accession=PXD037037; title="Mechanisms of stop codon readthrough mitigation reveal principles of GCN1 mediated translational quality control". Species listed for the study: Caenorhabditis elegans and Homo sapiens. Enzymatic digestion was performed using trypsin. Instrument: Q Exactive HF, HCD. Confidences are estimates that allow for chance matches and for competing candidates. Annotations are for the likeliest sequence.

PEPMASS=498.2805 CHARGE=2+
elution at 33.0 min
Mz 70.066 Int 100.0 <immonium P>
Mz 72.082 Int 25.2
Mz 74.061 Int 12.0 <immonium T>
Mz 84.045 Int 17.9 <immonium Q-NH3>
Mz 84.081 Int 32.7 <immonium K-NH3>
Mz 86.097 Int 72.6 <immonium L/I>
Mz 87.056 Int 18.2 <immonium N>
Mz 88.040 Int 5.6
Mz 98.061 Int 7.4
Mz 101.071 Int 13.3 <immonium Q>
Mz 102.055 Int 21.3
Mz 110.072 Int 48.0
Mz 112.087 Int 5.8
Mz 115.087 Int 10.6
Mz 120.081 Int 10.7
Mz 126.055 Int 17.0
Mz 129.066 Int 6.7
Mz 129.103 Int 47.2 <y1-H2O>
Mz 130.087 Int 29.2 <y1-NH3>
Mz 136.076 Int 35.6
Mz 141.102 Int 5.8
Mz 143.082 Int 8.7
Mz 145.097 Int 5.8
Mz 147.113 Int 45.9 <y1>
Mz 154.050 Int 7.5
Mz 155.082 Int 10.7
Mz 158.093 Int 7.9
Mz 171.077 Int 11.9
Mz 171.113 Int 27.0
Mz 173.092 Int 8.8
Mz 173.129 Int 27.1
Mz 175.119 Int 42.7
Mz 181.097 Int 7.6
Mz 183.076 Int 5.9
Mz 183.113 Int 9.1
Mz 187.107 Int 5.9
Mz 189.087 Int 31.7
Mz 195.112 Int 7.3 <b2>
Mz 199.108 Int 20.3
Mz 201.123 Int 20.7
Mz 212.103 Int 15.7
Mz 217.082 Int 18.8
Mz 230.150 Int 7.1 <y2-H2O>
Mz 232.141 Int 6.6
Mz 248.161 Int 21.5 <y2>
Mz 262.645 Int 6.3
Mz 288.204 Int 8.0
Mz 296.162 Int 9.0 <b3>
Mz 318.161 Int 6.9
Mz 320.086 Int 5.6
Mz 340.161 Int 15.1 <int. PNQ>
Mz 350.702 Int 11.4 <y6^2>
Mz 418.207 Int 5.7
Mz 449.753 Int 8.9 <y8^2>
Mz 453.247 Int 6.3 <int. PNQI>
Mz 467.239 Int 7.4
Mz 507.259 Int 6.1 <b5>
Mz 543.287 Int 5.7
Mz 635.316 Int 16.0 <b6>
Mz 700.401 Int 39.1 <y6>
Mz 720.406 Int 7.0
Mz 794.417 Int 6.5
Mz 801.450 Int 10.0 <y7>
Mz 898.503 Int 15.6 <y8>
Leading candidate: PPTPNQITK, firm
PTMs: none | Chemical formula: C44H74N12O14 | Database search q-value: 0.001 | Protein: Probable NADH dehydrogenase [ubiquinone] iron-sulfur protein 6, mitochondrial (nduf-6, Q19724) | Neutral mass: 994.546 Da | Residues whose order the peaks leave open: P4-N5